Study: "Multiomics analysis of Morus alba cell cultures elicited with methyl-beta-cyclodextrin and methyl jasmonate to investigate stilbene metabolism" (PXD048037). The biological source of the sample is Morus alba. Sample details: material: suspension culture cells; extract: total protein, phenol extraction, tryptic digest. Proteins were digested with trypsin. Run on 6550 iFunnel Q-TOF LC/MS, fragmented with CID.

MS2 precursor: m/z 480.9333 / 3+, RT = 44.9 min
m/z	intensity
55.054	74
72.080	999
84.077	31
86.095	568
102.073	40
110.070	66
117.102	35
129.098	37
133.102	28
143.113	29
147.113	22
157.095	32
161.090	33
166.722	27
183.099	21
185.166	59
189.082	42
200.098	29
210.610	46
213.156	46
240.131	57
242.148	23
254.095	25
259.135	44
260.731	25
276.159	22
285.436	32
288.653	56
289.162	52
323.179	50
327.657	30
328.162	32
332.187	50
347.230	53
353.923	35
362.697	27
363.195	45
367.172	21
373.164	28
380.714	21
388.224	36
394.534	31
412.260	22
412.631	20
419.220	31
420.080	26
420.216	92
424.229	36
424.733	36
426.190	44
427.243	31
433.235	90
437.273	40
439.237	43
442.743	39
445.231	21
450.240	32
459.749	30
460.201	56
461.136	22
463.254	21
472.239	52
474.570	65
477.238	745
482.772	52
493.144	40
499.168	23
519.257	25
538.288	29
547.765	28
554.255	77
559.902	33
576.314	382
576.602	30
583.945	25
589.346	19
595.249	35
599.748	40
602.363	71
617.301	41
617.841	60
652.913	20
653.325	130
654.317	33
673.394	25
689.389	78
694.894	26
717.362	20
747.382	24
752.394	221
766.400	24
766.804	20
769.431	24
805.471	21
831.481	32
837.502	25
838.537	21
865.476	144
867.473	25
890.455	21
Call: no confident match
Observed mass: 1439.778 Da